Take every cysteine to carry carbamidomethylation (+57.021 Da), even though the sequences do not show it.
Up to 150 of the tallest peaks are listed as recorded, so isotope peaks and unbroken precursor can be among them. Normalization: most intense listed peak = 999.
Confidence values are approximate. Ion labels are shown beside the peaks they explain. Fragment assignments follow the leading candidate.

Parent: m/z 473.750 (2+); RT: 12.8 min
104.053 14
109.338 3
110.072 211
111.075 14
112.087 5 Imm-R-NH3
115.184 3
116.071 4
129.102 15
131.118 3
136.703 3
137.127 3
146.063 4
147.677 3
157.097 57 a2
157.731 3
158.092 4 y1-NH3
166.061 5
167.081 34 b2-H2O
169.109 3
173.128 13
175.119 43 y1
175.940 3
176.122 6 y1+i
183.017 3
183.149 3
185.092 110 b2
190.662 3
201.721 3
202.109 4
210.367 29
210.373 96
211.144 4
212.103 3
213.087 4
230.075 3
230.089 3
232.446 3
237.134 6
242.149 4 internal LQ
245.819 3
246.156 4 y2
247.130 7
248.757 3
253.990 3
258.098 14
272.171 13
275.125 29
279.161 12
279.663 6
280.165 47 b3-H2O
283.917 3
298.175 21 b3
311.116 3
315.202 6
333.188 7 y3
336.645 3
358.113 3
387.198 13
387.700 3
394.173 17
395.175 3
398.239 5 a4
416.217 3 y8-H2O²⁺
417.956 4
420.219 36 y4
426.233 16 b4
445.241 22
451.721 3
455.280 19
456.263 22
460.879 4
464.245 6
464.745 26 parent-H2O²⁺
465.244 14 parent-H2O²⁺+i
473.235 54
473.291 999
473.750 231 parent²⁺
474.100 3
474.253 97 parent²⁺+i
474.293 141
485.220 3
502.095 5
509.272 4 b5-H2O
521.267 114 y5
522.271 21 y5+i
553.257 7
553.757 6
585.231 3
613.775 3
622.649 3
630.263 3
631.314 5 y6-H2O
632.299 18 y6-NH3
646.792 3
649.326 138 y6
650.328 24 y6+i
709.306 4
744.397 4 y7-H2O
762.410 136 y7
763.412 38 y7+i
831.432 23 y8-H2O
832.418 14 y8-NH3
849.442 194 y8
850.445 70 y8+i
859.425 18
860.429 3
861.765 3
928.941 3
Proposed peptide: PSLQTSSAR, 0.99
PTMs: none; Molecular formula: C38H67N13O15; Calculated mass: 945.4880 Da; Intensity explained: 44%; Backbone bonds with an ion: 8 of 8; Measured neutral mass: 945.485 Da

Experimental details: The material is from Homo sapiens. U2OS cells expressing lysine-deficient SUMO (K0-SUMO); SUMO-conjugated proteins purified, digested with Lys-C, SUMO-modified peptides enriched, measured unfractionated and in fractions F0-F6 on a Q Exactive HF. Fragmented by HCD.